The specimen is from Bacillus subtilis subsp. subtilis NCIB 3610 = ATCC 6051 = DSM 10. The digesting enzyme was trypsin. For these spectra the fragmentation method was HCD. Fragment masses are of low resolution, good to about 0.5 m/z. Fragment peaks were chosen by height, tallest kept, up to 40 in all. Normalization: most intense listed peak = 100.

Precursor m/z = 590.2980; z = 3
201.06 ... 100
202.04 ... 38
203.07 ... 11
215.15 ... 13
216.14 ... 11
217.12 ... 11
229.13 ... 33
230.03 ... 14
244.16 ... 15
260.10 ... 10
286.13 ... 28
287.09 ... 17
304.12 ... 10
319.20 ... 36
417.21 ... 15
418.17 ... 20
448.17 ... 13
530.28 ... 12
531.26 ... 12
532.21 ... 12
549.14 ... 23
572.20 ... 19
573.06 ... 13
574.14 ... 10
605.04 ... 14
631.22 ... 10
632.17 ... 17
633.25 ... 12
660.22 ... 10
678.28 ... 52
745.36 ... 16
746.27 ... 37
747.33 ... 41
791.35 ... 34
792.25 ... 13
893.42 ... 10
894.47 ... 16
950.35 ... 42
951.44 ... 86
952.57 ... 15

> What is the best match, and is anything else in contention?
NGFVSTEGWLETSTLK
Estimated confidence: 99%

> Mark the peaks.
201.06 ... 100 [n/a]
202.04 ... 38 [n/a]
203.07 ... 11 [n/a]
215.15 ... 13 [n/a]
216.14 ... 11 [n/a]
217.12 ... 11 [n/a]
229.13 ... 33 [n/a]
230.03 ... 14 [n/a]
244.16 ... 15 [n/a]
260.10 ... 10 [y2]
286.13 ... 28 [n/a]
287.09 ... 17 [n/a]
304.12 ... 10 [n/a]
319.20 ... 36 [b3]
417.21 ... 15 [n/a]
418.17 ... 20 [b4]
448.17 ... 13 [y4]
530.28 ... 12 [n/a]
531.26 ... 12 [n/a]
532.21 ... 12 [y5-NH3]
549.14 ... 23 [y5]
572.20 ... 19 [n/a]
573.06 ... 13 [n/a]
574.14 ... 10 [n/a]
605.04 ... 14 [n/a]
631.22 ... 10 [n/a]
632.17 ... 17 [n/a]
633.25 ... 12 [n/a]
660.22 ... 10 [n/a]
678.28 ... 52 [y6]
745.36 ... 16 [n/a]
746.27 ... 37 [b14-H2O++]
747.33 ... 41 [n/a]
791.35 ... 34 [y7]
792.25 ... 13 [n/a]
893.42 ... 10 [n/a]
894.47 ... 16 [n/a]
950.35 ... 42 [n/a]
951.44 ... 86 [n/a]
952.57 ... 15 [n/a]

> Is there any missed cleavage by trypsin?
None were missed.

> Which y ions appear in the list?
y2, y4, y5, y6 and y7.